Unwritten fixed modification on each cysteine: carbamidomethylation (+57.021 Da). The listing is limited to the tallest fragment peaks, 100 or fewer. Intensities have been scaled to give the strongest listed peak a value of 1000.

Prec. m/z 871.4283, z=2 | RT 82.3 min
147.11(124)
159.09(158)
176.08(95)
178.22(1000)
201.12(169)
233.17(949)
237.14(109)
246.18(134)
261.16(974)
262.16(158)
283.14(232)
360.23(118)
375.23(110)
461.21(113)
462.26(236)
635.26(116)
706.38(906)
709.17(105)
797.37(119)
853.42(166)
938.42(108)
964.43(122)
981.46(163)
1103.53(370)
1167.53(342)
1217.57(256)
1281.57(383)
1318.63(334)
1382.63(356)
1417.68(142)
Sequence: LFVTNGEQM[Oxidation]PFSEVK
Probability: 99%
Modified residues: oxidation on M9 | Chemical formula: C78H120N18O25S | Monoisotopic mass: 1740.8393 Da | Precursor mass error: +1.6 ppm | Bond coverage: 11 of 14 | Neutral mass: 1740.842 Da
Explained peaks: 147.11 = y1, 201.12 = int VT, 233.17 = a2, 246.18 = y2, 261.16 = b2, 360.23 = b3, 375.23 = y3, 461.21 = int PFSE, 462.26 = y4, 706.38 = y6, 853.42 = y7, 964.43 = y8-NH3, 981.46 = y8, 1167.53 = y10, 1217.57 = y11-CH4SO, 1281.57 = y11, 1318.63 = y12-CH4SO, 1382.63 = y12

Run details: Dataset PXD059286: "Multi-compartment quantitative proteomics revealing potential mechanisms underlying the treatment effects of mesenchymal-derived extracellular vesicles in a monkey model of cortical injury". The biological source of the sample is Macaca mulatta. The peptides come from proteins digested with trypsin. Acquired on Orbitrap Fusion Lumos with HCD.